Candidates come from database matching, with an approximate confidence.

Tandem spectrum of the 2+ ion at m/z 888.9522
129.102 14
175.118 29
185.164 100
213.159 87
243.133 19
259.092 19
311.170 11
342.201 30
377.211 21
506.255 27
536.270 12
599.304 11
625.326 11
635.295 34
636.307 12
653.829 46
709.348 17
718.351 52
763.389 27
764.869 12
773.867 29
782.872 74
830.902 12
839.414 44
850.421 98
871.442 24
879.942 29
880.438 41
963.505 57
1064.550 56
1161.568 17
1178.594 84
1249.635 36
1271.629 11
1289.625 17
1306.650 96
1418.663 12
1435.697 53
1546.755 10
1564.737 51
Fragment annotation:
175.12,y1 +R
377.21,y3 +TT
506.26,y4 +E
635.30,y5 +E
763.39,y6 +K
850.42,y7 +S
963.51,y8 +L
1064.55,y9 +T
1178.59,y10 +N
1249.64,y11 +A
1306.65,y12 +G
653.83,y12^2+
1435.70,y13 +E
718.35,y13^2+
1564.74,y14 +E
782.87,y14^2+
839.41,y15^2+ +L
213.16,b2 +VL
342.20,b3 +E
599.30,b6 +EGA
1271.63,b12
1161.57,y10-NH3
1289.63,y12-NH3
1418.66,y13-NH3
709.35,y13-H2O^2+
773.87,y14-H2O^2+
830.90,y15-NH3^2+
185.16,a2
879.94,precursor-H2O^2+
880.44,precursor-NH3^2+
243.13,int. LE
259.09,int. EE
Assignment: VLEEGANTLSKEETTR
Conf.: 0.99
PTMs: none; Precursor error: -0.2 ppm; Share of listed intensity explained: 93%; Bonds covered: 14 of 15; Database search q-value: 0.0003; Precursor neutral mass: 1775.890 Da

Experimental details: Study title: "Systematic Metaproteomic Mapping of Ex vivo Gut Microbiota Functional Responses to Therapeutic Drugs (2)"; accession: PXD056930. Sample details: organism: human gut metagenome; material: feces (ex vivo cultured gut microbiota). Protease: trypsin. The mass spectrometer used was Orbitrap Exploris 480, with HCD as the fragmentation method.